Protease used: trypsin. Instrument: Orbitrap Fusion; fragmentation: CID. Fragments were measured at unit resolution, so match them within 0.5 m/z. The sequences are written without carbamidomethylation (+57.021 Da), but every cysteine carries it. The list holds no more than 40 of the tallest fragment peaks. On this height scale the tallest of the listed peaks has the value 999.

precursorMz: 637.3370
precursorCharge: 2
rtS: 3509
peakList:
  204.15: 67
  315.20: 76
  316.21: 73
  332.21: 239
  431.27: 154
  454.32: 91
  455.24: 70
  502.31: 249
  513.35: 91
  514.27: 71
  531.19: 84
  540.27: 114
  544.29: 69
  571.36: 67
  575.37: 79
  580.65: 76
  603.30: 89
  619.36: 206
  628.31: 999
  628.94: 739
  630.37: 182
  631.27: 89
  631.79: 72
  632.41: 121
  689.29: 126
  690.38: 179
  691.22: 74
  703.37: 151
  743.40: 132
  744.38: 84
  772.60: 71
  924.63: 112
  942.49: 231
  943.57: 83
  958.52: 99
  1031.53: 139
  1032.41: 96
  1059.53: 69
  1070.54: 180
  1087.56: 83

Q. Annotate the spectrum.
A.
y(2) 204.15
y(3) 332.21
y(4) 431.27
y(5) 502.31
y(6) 630.37
y(7) 743.40
y(9) 958.52
y(10) 1087.56
y(10) 2+ 544.29
b(5) 531.19
b(9) 942.49
b(10) 1070.54
y(3)-NH3 315.20
b(5)-H2O 513.35
parent-H2O 2+ 628.31
y(6) iso1 631.27
b(9) iso1 943.57

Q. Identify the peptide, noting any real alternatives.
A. {"SVESQLQAVQGK": 0.99}

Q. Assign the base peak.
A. The peak at m/z 628.31 is assigned to parent-H2O 2+, which represents the whole peptide after loss of water.

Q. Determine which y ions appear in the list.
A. y2, y3, y4, y5, y6, y7, y9 and y10.

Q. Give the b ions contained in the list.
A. b5, b9 and b10.